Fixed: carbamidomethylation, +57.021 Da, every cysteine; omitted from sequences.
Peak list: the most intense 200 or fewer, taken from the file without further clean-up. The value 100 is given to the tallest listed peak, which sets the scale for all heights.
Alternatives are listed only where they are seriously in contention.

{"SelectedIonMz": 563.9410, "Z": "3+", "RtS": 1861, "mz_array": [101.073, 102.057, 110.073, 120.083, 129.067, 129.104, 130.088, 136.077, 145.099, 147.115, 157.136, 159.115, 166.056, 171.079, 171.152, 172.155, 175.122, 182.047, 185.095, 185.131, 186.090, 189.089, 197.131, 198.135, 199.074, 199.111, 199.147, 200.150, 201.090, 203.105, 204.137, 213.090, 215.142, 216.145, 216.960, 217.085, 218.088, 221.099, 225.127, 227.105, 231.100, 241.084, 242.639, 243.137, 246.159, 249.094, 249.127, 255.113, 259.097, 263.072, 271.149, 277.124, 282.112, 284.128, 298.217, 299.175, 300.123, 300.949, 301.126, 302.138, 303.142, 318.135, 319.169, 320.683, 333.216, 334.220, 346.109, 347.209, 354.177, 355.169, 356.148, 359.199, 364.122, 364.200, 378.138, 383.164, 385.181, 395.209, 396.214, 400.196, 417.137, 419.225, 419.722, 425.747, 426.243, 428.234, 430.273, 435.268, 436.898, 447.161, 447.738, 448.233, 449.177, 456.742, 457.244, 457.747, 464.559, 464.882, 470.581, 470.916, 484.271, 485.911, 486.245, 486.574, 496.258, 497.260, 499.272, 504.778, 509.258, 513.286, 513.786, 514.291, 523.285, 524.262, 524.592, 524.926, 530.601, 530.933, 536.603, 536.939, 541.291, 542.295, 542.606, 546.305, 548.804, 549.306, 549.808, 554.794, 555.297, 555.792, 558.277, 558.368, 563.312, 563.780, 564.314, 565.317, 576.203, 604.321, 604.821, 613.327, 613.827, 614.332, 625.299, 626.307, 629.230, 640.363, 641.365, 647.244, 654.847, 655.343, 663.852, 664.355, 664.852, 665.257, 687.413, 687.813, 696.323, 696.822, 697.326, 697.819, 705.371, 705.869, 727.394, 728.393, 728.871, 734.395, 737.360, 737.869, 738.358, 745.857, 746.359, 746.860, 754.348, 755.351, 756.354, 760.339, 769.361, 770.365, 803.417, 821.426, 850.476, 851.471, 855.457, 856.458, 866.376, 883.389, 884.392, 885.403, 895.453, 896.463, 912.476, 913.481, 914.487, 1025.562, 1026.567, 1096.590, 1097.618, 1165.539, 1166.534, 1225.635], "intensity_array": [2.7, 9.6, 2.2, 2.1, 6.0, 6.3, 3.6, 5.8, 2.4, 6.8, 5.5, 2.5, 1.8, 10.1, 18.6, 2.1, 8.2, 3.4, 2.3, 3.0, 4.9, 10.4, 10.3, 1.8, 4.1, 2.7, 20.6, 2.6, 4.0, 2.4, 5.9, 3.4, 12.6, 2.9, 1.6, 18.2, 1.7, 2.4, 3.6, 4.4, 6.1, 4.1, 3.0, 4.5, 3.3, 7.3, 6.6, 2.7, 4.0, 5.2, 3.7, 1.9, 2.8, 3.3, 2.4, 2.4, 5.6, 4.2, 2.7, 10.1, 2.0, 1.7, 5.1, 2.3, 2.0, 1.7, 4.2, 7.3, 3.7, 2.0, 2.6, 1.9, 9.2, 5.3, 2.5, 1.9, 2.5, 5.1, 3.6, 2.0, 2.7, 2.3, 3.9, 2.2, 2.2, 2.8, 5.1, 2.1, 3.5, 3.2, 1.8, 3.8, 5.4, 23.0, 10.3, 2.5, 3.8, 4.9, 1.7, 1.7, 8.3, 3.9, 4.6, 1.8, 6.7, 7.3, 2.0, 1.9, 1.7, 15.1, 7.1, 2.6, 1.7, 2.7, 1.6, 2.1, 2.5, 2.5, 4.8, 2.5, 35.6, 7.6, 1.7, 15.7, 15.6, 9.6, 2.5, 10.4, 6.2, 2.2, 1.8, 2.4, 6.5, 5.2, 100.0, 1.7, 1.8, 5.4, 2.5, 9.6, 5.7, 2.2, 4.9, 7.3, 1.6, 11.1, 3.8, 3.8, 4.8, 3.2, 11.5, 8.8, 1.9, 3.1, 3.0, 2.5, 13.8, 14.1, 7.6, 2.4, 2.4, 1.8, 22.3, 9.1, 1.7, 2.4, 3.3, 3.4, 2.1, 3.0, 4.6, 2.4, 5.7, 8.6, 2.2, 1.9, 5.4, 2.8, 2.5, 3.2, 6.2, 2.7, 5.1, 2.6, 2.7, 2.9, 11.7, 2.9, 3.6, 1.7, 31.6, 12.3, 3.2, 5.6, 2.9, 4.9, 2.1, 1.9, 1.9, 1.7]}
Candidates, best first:
#1 TDM(+15.99)TEAIGQSVGHTAR 99%
Modifications: oxidation on M3
Precursor error: +13.2 ppm
Explained intensity: 47%
Cleavages seen: 14 of 15
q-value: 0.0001
Residues whose order the peaks leave open: T1-D2
Ion assignments:
| m/z | ion |
|---|---|
| 101.07 | Imm-Q |
| 102.06 | Imm-E |
| 110.07 | Imm-H |
| 157.14 | int AI-CO |
| 175.12 | y1 |
| 185.13 | int AI |
| 186.09 | int GQ |
| 189.09 | a2 |
| 199.07 | b2-H2O |
| 201.09 | int EA |
| 203.11 | int TE-CO |
| 213.09 | int TE-H2O |
| 217.09 | b2 |
| 218.09 | b2+i |
| 221.10 | int M(+15.99)T-CO |
| 231.10 | int TE |
| 242.64 | y4²⁺ |
| 246.16 | y2 |
| 249.09 | int M(+15.99)T |
| 263.07 | int DM(+15.99) |
| 271.15 | y5²⁺ |
| 284.13 | int TEA-H2O |
| 299.18 | int IGQ |
| 300.12 | b3-CH4SO |
| 301.13 | b3-CH4SO+i |
| 302.14 | int TEA |
| 303.14 | int TEA+i |
| 320.68 | y6²⁺ |
| 346.11 | b3-H2O |
| 347.21 | y3 |
| 364.12 | b3 |
| 364.20 | y7²⁺ |
| 378.14 | int M(+15.99)TE |
| 395.21 | int VGHT |
| 419.23 | y8-H2O²⁺ |
| 419.72 | y8-NH3²⁺ |
| 428.23 | y8²⁺ |
| 447.16 | b4-H2O |
| 447.74 | y9-H2O²⁺ |
| 448.23 | y9-NH3²⁺ |
| 449.18 | int M(+15.99)TEA |
| 456.74 | y9²⁺ |
| 457.24 | y9²⁺+i |
| 457.75 | y9²⁺+2i |
| 484.27 | y4 |
| 513.29 | y10²⁺ |
| 513.79 | y10²⁺+i |
| 514.29 | y10²⁺+2i |
| 523.29 | y5-H2O |
| 524.26 | y5-NH3 |
| 541.29 | y5 |
| 542.30 | y5+i |
| 542.61 | p-CH4SO³⁺ |
| 548.80 | y11²⁺ |
| 549.31 | y11²⁺+i |
| 549.81 | y11²⁺+2i |
| 576.20 | b5-H2O |
| 604.32 | y12-H2O²⁺ |
| 604.82 | y12-H2O²⁺+i |
| 613.33 | y12²⁺ |
| 613.83 | y12²⁺+i |
| 614.33 | y12²⁺+2i |
| 640.36 | y6 |
| 641.37 | y6+i |
| 647.24 | b6-H2O |
| 654.85 | y13-H2O²⁺ |
| 655.34 | y13-H2O²⁺+i |
| 663.85 | y13²⁺ |
| 664.36 | y13²⁺+i |
| 664.85 | y13²⁺+2i |
| 665.26 | b6 |
| 727.39 | y7 |
| 728.39 | y7+i |
| 855.46 | y8 |
| 856.46 | y8+i |
| 895.45 | y9-NH3 |
| 896.46 | y9-NH3+i |
| 912.48 | y9 |
| 913.48 | y9+i |
| 914.49 | y9+2i |
| 1025.56 | y10 |
| 1026.57 | y10+i |
| 1225.64 | y12 |
Likely interfering peptide: EFYEKPSVK, 2+, precursor 563.80. Ions: y1 147.12, b2 277.12, y3 333.22, y4 430.27, y5 558.37, y6 687.41, b5 697.33, y7 850.48

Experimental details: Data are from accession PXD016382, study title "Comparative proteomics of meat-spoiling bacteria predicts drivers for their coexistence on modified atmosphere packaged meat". Sample details: material: bacterial cells; medium: meat simulation medium; time: exponential growth phase. Cleaved with trypsin. Acquired on Q Exactive HF-X with HCD.